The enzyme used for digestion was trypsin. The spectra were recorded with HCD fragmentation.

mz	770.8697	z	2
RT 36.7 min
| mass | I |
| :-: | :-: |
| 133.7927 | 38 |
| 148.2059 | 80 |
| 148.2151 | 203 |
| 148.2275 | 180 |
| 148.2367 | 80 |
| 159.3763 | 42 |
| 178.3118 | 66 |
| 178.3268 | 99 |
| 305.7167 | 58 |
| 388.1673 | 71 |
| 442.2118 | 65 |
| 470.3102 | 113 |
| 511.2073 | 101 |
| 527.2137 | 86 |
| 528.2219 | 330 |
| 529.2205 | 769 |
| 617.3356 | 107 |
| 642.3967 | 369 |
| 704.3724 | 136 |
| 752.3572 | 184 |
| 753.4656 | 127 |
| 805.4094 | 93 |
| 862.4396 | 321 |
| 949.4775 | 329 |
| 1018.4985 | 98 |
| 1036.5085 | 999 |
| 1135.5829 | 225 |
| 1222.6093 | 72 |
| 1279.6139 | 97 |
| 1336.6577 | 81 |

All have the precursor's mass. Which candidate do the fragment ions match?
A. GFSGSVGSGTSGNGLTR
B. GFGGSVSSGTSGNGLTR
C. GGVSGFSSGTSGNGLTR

B, sequence GFGGSVSSGTSGNGLTR.

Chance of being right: 0.99
What each peak is: b5-H2O 388.17; y6 617.34; y7 704.37; y8 805.41; y9 862.44; y10 949.48; y11-H2O 1018.50; y11 1036.51; y12 1135.58; y13 1222.61; y14 1279.61; y15 1336.66